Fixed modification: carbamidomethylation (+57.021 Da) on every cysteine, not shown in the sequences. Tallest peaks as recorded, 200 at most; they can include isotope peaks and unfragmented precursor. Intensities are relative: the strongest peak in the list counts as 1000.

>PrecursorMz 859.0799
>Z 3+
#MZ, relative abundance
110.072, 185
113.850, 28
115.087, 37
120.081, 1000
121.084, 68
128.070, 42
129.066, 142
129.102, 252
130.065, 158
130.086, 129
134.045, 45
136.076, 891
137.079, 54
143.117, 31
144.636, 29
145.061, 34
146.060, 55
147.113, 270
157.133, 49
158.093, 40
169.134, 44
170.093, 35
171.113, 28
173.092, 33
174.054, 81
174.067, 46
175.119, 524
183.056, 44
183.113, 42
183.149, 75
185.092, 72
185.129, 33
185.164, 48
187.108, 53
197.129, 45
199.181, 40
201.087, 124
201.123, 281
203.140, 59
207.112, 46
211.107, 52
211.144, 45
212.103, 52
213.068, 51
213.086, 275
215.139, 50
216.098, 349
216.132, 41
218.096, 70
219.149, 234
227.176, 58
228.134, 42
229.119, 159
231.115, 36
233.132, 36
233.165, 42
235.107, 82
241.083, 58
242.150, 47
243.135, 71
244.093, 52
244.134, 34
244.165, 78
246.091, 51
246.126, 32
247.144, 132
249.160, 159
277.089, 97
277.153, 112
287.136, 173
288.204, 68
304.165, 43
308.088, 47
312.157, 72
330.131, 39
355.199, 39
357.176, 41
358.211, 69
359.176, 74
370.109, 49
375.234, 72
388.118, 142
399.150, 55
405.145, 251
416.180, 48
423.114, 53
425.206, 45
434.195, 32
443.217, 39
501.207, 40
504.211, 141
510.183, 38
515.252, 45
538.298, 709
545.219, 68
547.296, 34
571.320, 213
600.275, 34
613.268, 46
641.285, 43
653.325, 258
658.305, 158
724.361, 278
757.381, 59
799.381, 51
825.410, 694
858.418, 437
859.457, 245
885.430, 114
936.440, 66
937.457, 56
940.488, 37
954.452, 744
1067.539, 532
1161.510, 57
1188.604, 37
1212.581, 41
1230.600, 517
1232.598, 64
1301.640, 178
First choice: TNAEEIVQEM[+15.9949]LAYLETADYSIR 0.99
Mods: oxidation on M10
Calculated monoisotopic mass: 2574.2159 Da
Cleavages seen: 19 of 21
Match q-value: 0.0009
Observed mass: 2574.218 Da
Order not shown by the fragments: T1-N2, E9-M10
Peak assignments:
y1: 175.119
y2: 288.204
y3: 375.234
y4: 538.298
y5: 653.325
y6: 724.361
y7: 825.410
y8: 954.452
y9: 1067.539
y10: 1230.600
y11: 1301.640
b2: 216.098
b3: 287.136
b4: 416.180
b5: 545.219
b6: 658.305
b7: 757.381
b8: 885.430
b10: 1161.510
y1-NH3: 158.093
y3-NH3: 358.211
y8-H2O: 936.440
y10-H2O: 1212.581
b4-NH3: 399.150
b6-NH3: 641.285
internal-LA-CO: 157.133
internal-TA: 173.092
internal-SI-H2O: 183.113
internal-LA: 185.129
internal-AE: 201.087
internal-SI: 201.123
internal-AY-CO: 207.112
internal-EI-CO: 215.139
internal-VQ: 228.134
internal-AY: 235.107
internal-EI: 243.135
internal-YL-CO: 249.160
internal-YL: 277.153
internal-AEE: 330.131
internal-VQE: 357.176
internal-QEM[+15.9949]: 405.145
internal-VQEM[+15.9949]: 504.211
Y immonium: 136.076
Y immonium 13C: 137.079

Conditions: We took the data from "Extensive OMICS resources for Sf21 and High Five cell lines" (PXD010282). The study's record names Spodoptera frugiperda and Trichoplusia ni. Recorded for this sample: strain: Sf21; material: cells; extract: tryptic peptides, high pH reversed-phase prefractionated; method: MaxQuant Andromeda peak list, HCD FTMS. Digest: trypsin. Where isotope peaks gave a fragment's charge, it was converted to its singly charged m/z.